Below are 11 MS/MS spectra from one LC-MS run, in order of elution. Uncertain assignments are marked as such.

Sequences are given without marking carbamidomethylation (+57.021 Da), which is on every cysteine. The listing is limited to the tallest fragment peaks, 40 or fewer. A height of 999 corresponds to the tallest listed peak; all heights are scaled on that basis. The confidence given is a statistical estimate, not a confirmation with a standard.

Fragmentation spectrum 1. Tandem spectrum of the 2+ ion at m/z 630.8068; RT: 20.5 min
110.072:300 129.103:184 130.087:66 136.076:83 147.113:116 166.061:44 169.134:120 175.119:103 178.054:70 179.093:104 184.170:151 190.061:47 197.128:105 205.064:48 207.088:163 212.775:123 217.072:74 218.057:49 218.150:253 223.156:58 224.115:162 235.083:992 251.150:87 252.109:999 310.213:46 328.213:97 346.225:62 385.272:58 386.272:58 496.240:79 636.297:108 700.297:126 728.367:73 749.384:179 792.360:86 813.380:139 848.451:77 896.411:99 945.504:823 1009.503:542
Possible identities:
1) NHPVLGM[Oxidation]YDAK	confident
Mods: oxidation on M7; Formula: C55H85N15O17S; Organism: Homo sapiens; Stretches of unproven order: N1-H2, P3-V4, G6-M7, Y8-D9
Peak labels: 147.113 is y1, 218.150 is y2, 496.240 is y4, 700.297 is y6, 813.380 is y7, 1009.503 is y9, 252.109 is b2, 129.103 is y1-H2O, 130.087 is y1-NH3, 636.297 is y6-CH4SO, 749.384 is y7-CH4SO, 848.451 is y8-CH4SO, 945.504 is y9-CH4SO, 235.083 is b2-NH3, 224.115 is a2, 169.134 is internal PV-CO, 197.128 is internal PV, 205.064 is internal GM[Oxidation], 310.213 is internal PVL, 110.072 is imm H, 136.076 is imm Y

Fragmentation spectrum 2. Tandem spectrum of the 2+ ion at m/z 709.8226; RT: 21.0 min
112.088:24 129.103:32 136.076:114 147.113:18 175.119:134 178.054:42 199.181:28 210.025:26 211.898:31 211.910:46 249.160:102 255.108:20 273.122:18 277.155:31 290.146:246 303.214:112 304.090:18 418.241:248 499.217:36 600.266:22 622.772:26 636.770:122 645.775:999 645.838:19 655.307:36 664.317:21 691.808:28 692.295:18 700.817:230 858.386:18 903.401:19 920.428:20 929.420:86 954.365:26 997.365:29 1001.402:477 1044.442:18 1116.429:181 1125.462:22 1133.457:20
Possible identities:
1) YLAEVACGDDRK with a sodium ion in place of a proton (+21.982 Da); the site is not settled	possible
Peak labels: 147.113 is y1, 303.214 is y2, 418.241 is y3, 920.428 is y8, 277.155 is b2, 499.217 is b4, 1001.402 is b9, 1116.429 is b10, 636.770 is b11^2+, 129.103 is y1-H2O, 903.401 is y8-NH3, 1125.462 is y10-NH3, 249.160 is a2, 700.817 is precursor-H2O^2+, 112.088 is imm R-NH3, 136.076 is imm Y

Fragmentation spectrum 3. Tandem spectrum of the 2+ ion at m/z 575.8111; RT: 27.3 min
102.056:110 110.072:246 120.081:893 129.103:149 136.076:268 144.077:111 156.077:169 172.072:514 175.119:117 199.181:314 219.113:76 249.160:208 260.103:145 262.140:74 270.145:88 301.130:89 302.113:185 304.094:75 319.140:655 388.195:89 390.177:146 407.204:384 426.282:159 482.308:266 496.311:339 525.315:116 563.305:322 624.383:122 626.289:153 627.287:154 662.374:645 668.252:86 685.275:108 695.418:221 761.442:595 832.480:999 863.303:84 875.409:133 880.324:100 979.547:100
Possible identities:
1) NGFAVVRPPGH	confident
Mods: none; Formula: C52H79N17O13; Stretches of unproven order: N1-G2, P8-G10
Peak labels: 156.077 is y1, 407.204 is y4, 563.305 is y5, 662.374 is y6, 761.442 is y7, 832.480 is y8, 979.547 is y9, 172.072 is b2, 319.140 is b3, 390.177 is b4, 301.130 is b3-H2O, 302.113 is b3-NH3, 144.077 is a2, 219.113 is internal FA, 426.282 is internal AVVR, 110.072 is imm H, 120.081 is imm F

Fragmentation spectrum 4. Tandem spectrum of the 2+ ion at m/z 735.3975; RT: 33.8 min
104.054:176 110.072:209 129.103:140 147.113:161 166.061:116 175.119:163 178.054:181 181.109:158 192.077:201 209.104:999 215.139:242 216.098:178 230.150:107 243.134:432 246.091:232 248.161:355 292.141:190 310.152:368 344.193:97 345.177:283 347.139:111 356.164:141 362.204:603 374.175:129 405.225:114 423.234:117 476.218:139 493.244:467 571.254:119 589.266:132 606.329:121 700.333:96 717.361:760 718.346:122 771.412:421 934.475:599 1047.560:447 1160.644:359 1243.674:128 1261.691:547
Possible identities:
1) AHTLLYGTNPLNR	confident
Mods: none; Formula: C65H104N20O19; Organism: Homo sapiens; Stretches of unproven order: A1-H2, G7-N12
Peak labels: 175.119 is y1, 771.412 is y7, 934.475 is y8, 1047.560 is y9, 1160.644 is y10, 1261.691 is y11, 209.104 is b2, 310.152 is b3, 423.234 is b4, 1243.674 is y11-H2O, 292.141 is b3-H2O, 405.225 is b4-H2O, 181.109 is a2, 215.139 is internal TL, 216.098 is internal TN, 110.072 is imm H

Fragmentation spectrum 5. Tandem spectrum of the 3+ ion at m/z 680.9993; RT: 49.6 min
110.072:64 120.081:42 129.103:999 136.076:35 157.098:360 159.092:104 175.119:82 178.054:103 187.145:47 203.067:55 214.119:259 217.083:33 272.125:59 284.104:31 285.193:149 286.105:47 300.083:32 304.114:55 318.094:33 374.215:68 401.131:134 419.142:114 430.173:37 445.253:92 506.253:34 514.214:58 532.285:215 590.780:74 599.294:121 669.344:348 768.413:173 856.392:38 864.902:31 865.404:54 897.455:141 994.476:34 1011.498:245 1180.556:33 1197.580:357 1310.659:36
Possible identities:
1) GVGVDSDTIWNEVHSAGAAR	confident
Mods: none; Formula: C86H133N27O31; Organism: Homo sapiens; Stretches of unproven order: G1-V2, D5-T8, G17-A19
Peak labels: 175.119 is y1, 374.215 is y4, 445.253 is y5, 532.285 is y6, 669.344 is y7, 768.413 is y8, 897.455 is y9, 1011.498 is y10, 506.253 is y10^2+, 1197.580 is y11, 599.294 is y11^2+, 1310.659 is y12, 864.902 is y16^2+, 157.098 is b2, 214.119 is b3, 994.476 is y10-NH3, 1180.556 is y11-NH3, 590.780 is y11-NH3^2+, 856.392 is y16-NH3^2+, 129.103 is a2, 203.067 is internal DS, 217.083 is internal DT, 272.125 is internal GVD, 286.105 is internal SDT-H2O, 300.083 is internal DSD-H2O, 304.114 is internal SDT, 318.094 is internal DSD, 419.142 is internal DSDT, 430.173 is internal WNE, 110.072 is imm H, 159.092 is imm W, 865.404 is y16^2+ 13C

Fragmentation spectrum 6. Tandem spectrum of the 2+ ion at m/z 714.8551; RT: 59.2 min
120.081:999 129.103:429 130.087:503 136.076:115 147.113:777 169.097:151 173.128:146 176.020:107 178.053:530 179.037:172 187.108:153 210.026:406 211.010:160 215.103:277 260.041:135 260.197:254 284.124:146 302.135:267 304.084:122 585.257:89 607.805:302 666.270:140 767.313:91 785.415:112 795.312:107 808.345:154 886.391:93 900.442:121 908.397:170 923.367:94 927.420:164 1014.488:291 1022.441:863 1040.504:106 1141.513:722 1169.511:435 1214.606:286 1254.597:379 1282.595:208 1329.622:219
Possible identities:
1) VDSLNDEINFLK and a sodium ion in place of a proton (+21.982 Da), position not fixed by the fragments	probable
Organism: Homo sapiens
Peak labels: 147.113 is y1, 260.197 is y2, 785.415 is y6, 900.442 is y7, 1014.488 is y8, 1214.606 is y10, 607.805 is y10^2+, 1329.622 is y11, 215.103 is b2, 302.135 is b3, 795.312 is b7, 908.397 is b8, 1022.441 is b9, 1169.511 is b10, 1282.595 is b11, 129.103 is y1-H2O, 130.087 is y1-NH3, 284.124 is b3-H2O, 187.108 is a2, 1141.513 is a10, 1254.597 is a11, 120.081 is imm F

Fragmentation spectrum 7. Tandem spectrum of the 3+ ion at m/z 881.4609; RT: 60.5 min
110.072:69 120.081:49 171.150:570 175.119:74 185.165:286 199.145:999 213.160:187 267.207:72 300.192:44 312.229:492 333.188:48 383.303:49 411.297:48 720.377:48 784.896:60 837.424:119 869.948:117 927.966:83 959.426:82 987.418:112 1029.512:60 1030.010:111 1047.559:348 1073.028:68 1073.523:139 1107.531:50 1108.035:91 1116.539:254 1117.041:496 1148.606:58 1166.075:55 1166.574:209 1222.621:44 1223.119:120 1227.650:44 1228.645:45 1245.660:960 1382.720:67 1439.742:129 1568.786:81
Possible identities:
1) VVLVSSGFDAVEGHPTPLGGYNLSAR	confident
Mods: none; Formula: C118H184N32O37; Organism: Homo sapiens; Stretches of unproven order: G7-D9, A10-V11, P17-L18, G19-L23, S24-A25
Peak labels: 175.119 is y1, 333.188 is y3, 837.424 is y8, 1047.559 is y10, 1148.606 is y11, 1245.660 is y12, 1382.720 is y13, 1439.742 is y14, 720.377 is y14^2+, 1568.786 is y15, 784.896 is y15^2+, 869.948 is y17^2+, 1029.512 is y20^2+, 1073.028 is y21^2+, 1116.539 is y22^2+, 1166.075 is y23^2+, 1222.621 is y24^2+, 199.145 is b2, 312.229 is b3, 411.297 is b4, 1227.650 is y12-H2O, 1228.645 is y12-NH3, 1107.531 is y22-H2O^2+, 1108.035 is y22-NH3^2+, 171.150 is a2, 383.303 is a4, 185.165 is internal VL-CO, 213.160 is internal VL, 300.192 is internal LVS, 110.072 is imm H, 120.081 is imm F, 1030.010 is y20^2+ 13C, 1073.523 is y21^2+ 13C, 1117.041 is y22^2+ 13C, 1223.119 is y24^2+ 13C

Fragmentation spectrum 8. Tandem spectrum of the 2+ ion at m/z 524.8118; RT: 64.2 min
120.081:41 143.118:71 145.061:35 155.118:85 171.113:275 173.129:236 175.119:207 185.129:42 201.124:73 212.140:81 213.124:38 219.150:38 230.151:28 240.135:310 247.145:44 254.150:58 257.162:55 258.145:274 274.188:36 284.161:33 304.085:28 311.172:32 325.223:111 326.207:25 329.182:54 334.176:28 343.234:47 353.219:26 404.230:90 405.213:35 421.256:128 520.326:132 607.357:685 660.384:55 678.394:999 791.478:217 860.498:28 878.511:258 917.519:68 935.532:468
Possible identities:
1) LGSLASVFVR	confident
Mods: none; Formula: C48H81N13O13; Organism: Homo sapiens; Stretches of unproven order: none
Peak labels: 175.119 is y1, 274.188 is y2, 421.256 is y3, 520.326 is y4, 607.357 is y5, 678.394 is y6, 791.478 is y7, 878.511 is y8, 935.532 is y9, 171.113 is b2, 258.145 is b3, 257.162 is y2-NH3, 404.230 is y3-NH3, 660.384 is y6-H2O, 860.498 is y8-H2O, 917.519 is y9-H2O, 240.135 is b3-H2O, 353.219 is b4-H2O, 143.118 is a2, 230.151 is a3, 145.061 is internal GS, 173.129 is internal SL-CO, 185.129 is internal LA, 201.124 is internal SL, 219.150 is internal VF-CO, 247.145 is internal VF, 329.182 is internal GSLA, 334.176 is internal SVF, 405.213 is internal ASVF, 120.081 is imm F

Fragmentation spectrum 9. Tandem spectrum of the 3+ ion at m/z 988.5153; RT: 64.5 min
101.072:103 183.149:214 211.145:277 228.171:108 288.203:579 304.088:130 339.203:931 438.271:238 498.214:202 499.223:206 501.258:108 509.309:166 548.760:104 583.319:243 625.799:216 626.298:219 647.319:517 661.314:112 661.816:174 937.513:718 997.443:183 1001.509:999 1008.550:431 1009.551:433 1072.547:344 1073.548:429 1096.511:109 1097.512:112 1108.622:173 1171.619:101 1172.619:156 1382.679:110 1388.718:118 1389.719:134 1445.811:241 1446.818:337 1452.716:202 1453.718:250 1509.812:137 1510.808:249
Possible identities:
1) NLAMGVN[Deamidated]LTSMSKILKCAGNEDIITLR	unlikely
2) LLQESGNGFVRHNVGHLSRIYPAGWR	unlikely
3) N[Deamidated]LAMGVNLTSMSKILKCAGNEDIITLR	unlikely
Peak labels for the leading candidate: 288.203 is y2, 1389.719 is y12

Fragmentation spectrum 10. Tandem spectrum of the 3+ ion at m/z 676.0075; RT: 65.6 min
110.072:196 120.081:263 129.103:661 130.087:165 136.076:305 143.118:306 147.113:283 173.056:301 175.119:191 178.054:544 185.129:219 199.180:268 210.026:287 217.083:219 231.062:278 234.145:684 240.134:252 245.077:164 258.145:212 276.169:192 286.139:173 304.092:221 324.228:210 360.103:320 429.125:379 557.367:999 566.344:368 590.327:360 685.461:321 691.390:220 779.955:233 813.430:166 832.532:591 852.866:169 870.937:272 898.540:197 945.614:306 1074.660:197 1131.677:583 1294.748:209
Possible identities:
1) DGIDDESYGQ[Deamidated]IFKPIISK	confident
Mods: deamidation on Q10; Formula: C91H140N20O32; Organism: Homo sapiens; Stretches of unproven order: D1-G2, D5-E6, P14-I16
Peak labels: 147.113 is y1, 234.145 is y2, 557.367 is y5, 685.461 is y6, 832.532 is y7, 945.614 is y8, 1074.660 is y9, 1131.677 is y10, 566.344 is y10^2+, 1294.748 is y11, 691.390 is y12^2+, 813.430 is y14^2+, 870.937 is y15^2+, 173.056 is b2, 286.139 is b3, 129.103 is y1-H2O, 130.087 is y1-NH3, 258.145 is a3, 217.083 is internal ES, 231.062 is internal DD, 245.077 is internal DE, 276.169 is internal FK, 324.228 is internal PII, 360.103 is internal DDE, 120.081 is imm F, 136.076 is imm Y

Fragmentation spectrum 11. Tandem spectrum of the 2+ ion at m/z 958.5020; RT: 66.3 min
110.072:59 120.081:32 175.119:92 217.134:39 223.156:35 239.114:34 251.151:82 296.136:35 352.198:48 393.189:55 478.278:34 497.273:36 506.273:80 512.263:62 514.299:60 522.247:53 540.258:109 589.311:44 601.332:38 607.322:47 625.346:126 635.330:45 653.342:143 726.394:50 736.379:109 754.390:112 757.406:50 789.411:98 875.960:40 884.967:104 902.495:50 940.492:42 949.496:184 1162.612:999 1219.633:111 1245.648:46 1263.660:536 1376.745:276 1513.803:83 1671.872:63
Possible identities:
1) FPGTHLTPYLSTSPLER	confident
Mods: none; Formula: C88H134N22O26; Organism: Homo sapiens; Stretches of unproven order: G3-T4, P8-Y9, S11-T12, P14-E16
Peak labels: 175.119 is y1, 514.299 is y4, 601.332 is y5, 789.411 is y7, 902.495 is y8, 1162.612 is y10, 1263.660 is y11, 1376.745 is y12, 1513.803 is y13, 757.406 is y13^2+, 1671.872 is y15, 884.967 is y16^2+, 540.258 is b5, 653.342 is b6, 754.390 is b7, 497.273 is y4-NH3, 1245.648 is y11-H2O, 875.960 is y16-H2O^2+, 522.247 is b5-H2O, 635.330 is b6-H2O, 736.379 is b7-H2O, 217.134 is a2, 512.263 is a5, 625.346 is a6, 726.394 is a7, 949.496 is precursor-H2O^2+, 223.156 is internal HL-CO, 239.114 is internal TH, 251.151 is internal HL, 296.136 is internal GTH, 352.198 is internal THL, 393.189 is internal PGTH, 506.273 is internal PGTHL, 607.322 is internal PGTHLT, 110.072 is imm H, 120.081 is imm F

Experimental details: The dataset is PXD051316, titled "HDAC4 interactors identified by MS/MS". Taxonomy: Homo sapiens. Lysates of SK-LMS-1 cells expressing HDAC4-GFP pulled down with GFP-Trap magnetic agarose, eluted in Laemmli buffer, SDS-PAGE, in-gel trypsin digestion, nano UHPLC-MS/MS Top20 DDA, MaxQuant search. Conditions of this sample: strain: SK-LMS-1; material: cell lysate; genotype: HDAC4-GFP expression; treatment: HDAC4-GFP pull-down (GFP-Trap beads); extract: immunoprecipitate, in-gel trypsin digest; method: nano LC-MS/MS, Top20 data-dependent acquisition. Digested with trypsin. Fragmentation | HCD.